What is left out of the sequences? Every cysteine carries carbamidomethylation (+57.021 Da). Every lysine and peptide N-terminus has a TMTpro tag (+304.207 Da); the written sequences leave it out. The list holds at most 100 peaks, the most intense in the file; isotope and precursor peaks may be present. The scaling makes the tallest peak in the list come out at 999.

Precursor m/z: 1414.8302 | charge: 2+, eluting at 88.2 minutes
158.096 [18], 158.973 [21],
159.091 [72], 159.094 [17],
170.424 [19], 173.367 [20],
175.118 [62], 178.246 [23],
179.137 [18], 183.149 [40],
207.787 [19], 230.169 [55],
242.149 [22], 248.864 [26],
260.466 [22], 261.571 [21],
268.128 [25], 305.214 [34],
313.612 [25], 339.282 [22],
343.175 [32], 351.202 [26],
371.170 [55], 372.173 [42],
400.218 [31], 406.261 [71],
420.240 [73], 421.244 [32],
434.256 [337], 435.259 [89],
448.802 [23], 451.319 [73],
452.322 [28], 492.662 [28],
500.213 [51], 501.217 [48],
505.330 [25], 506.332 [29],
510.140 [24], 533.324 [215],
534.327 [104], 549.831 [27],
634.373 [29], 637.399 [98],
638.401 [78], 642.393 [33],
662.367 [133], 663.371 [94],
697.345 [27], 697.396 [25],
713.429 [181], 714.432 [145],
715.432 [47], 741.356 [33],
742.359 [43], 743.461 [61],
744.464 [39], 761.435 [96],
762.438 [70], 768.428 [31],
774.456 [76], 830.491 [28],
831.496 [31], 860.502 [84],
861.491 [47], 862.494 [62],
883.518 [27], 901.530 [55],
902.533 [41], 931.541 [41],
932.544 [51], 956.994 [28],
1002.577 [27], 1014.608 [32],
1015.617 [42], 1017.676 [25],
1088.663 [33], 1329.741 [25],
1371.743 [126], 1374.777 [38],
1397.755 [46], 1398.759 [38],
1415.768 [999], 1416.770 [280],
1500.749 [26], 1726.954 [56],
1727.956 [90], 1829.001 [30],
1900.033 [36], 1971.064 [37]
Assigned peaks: y(1) 451.319; y(2) 637.399; y(3) 774.456; y(4) 861.491; b(1) 434.256; b(2) 533.324; b(4) 743.461; b(5) 830.491; b(6) 901.530; b(7) 1014.608; b(6)-H2O 883.518; a(1) 406.261; a(2) 505.330; internal ALTN 400.218; Imm-W 159.091; whole tag 305.214; b(1) M+1 435.259; y(1) M+1 452.322; b(2) M+1 534.327; y(2) M+1 638.401; b(4) M+1 744.464; b(6) M+1 902.533
Proposed sequence: EVPLSALTNILSAQLISHWK
Est. probability: 99%
Modified residues: only the fixed ones
Calculated monoisotopic mass: 2827.6457 Da
Intensity explained: 28%
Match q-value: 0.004
Source protein: Plasminogen activator inhibitor 1 (SERPINE1, P05121)
Neutral mass: 2827.646 Da
Residues whose order the peaks leave open: P3-L4, T8-I16

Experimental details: Source species: Homo sapiens. Conditions of this sample: strain: IMR-90; material: lung fibroblast culture supernatant (secretome); method: TMT multiplexed, Orbitrap Fusion Lumos; extract: tryptic peptides. The peptides come from proteins digested with trypsin.